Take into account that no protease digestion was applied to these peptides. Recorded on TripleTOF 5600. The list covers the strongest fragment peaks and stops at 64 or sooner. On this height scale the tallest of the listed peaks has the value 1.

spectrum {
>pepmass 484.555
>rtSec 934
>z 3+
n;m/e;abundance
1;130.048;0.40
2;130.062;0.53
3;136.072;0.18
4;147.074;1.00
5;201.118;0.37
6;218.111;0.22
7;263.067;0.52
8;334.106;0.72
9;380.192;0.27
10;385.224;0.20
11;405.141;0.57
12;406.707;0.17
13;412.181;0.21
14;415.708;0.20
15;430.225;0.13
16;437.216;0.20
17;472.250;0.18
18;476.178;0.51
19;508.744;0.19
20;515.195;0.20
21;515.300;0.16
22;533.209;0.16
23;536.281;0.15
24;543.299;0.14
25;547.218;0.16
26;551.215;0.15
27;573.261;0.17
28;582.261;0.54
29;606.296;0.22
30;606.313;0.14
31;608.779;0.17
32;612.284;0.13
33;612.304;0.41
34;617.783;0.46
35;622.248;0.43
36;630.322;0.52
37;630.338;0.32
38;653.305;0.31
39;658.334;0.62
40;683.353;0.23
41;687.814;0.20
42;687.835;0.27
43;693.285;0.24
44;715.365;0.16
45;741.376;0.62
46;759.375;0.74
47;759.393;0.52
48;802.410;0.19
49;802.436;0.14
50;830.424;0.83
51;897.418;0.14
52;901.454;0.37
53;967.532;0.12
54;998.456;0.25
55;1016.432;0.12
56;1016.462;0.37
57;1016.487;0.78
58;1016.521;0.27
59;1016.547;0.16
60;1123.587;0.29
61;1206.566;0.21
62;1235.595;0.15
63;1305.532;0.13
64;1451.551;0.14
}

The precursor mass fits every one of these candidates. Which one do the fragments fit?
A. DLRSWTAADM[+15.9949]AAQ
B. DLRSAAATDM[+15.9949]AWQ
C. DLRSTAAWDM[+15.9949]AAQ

Candidate A: DLRSWTAADM[+15.9949]AAQ. The matched b and y ions number 19 for A, 8 for B and 13 for C.

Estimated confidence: 0.99
Annotated peaks: y1 (147.07) | y2 (218.11) | y5 (551.22) | y6 (622.25) | y7 (693.29) | y11++ (612.28) | b3 (385.22) | b4 (472.25) | b5 (658.33) | b6 (759.38) | b6++ (380.19) | b7 (830.42) | b7++ (415.71) | b8 (901.45) | b9 (1016.49) | b9++ (508.74) | b10++ (582.26) | b11++ (617.78) | b12++ (653.31) | y1-NH3 (130.05) | y5-H2O (533.21) | b6-H2O (741.38) | b7-H2O++ (406.71) | b9-H2O (998.46) | b10-H2O++ (573.26) | b11-H2O++ (608.78) | a2 (201.12) | a5 (630.34) | a7 (802.41) | int DM[+15.9949] (263.07) | int ADM[+15.9949] (334.11) | int AADM[+15.9949] (405.14) | int RSW (430.23) | int LRSW (543.30)